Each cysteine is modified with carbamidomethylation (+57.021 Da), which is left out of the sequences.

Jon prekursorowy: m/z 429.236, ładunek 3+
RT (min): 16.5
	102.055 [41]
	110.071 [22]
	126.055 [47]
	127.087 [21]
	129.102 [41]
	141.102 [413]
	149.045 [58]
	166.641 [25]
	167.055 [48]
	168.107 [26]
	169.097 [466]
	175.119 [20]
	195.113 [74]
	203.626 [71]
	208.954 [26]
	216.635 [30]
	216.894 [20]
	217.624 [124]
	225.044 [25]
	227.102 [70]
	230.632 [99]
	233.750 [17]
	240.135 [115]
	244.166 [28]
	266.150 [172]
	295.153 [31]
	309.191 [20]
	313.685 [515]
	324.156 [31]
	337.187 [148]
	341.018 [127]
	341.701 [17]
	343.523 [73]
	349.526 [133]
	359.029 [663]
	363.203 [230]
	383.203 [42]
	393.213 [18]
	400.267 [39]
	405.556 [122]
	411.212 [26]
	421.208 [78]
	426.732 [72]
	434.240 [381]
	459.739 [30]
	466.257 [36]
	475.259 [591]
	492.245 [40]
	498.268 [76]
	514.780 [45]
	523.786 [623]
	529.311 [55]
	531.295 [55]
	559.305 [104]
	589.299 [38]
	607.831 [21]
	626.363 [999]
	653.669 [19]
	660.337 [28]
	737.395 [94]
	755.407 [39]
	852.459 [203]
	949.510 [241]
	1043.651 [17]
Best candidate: APAPPPEPERPK
Match confidence: high, 99%
PTMs: none
From protein: Myosin light chain 3 (MYL3, P08590)
Species: Homo sapiens
Measured neutral mass: 1284.686 Da
Peak labels:
244.166	y2
400.267	y3
529.311	y4
626.363	y5
313.685	y5^2
755.407	y6
852.459	y7
426.732	y7^2
949.510	y8
475.259	y8^2
523.786	y9^2
349.526	y9^3
559.305	y10^2
607.831	y11^2
405.556	y11^3
169.097	b2
240.135	b3
337.187	b4
434.240	b5
531.295	b6
660.337	b7
129.102	y1-18
737.395	y6-18
466.257	y8-18^2
514.780	y9-18^2
141.102	a2
309.191	a4
195.113	internal-PP
227.102	internal-PE
266.150	internal-PAP
324.156	internal-PPE
363.203	internal-PAPP
383.203	internal-PER
421.208	internal-PPPE
589.299	internal-PAPPPE
102.055	imm. E

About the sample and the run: The origin of the sample is Homo sapiens. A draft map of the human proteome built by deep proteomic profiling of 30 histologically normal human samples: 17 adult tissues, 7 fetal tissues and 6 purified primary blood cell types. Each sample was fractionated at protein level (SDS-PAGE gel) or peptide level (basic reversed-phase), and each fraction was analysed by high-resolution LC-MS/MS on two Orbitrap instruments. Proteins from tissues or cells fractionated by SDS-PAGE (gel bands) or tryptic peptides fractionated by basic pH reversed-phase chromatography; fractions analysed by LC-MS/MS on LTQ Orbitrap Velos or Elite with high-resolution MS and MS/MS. Conditions of this sample: clinical group: histologically normal; time: adult; material: heart; extract: SDS-PAGE gel protein fractionation; method: gel fractionation, LTQ Orbitrap Velos; fraction: 21. Peptide fragmentation: HCD.